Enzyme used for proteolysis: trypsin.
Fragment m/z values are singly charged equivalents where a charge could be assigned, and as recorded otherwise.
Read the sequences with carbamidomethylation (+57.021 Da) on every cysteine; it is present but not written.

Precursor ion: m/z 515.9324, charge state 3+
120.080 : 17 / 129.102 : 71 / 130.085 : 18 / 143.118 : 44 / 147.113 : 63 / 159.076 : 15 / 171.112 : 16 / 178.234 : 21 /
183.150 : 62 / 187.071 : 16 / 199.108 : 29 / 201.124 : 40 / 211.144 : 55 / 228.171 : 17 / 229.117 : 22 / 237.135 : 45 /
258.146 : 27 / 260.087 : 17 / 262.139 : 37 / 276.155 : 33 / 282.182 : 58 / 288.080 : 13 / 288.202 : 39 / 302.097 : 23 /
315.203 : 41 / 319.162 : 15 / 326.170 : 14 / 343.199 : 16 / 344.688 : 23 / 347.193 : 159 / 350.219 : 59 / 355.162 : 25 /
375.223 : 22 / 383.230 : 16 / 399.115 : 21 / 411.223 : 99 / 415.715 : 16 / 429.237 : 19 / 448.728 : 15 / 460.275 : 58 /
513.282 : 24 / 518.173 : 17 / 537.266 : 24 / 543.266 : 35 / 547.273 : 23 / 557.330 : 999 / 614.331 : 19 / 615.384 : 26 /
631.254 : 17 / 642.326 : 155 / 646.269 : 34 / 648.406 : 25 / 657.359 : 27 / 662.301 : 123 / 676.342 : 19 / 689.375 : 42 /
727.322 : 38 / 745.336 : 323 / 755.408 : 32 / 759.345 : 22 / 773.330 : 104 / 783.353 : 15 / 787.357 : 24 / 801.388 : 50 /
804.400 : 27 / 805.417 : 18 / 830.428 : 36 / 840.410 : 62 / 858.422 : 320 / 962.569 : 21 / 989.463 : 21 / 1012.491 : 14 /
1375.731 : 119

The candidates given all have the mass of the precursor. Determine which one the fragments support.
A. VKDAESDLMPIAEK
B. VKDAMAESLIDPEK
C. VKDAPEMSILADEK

The answer is A, VKDAESDLMPIAEK.

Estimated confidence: 99%
Fragment assignments: 147.11 -> y1 +K, 276.16 -> y2 +E, 347.19 -> y3 +A, 460.28 -> y4 +I, 557.33 -> y5 +P, 344.69 -> y6²⁺ +M, 228.17 -> b2 +VK, 343.20 -> b3 +D, 745.34 -> b7, 858.42 -> b8 +L, 989.46 -> b9 +M, 129.10 -> y1-H2O, 130.09 -> y1-NH3, 258.15 -> y2-H2O, 211.14 -> b2-NH3, 326.17 -> b3-NH3, 199.11 -> b4-NH3²⁺, 727.32 -> b7-H2O, 840.41 -> b8-H2O, 315.20 -> a3, 830.43 -> a8, 159.08 -> internal DA-CO, 187.07 -> internal DA, 201.12 -> internal DL-CO, 229.12 -> internal DL, 282.18 -> internal PIA, 411.22 -> internal PIAE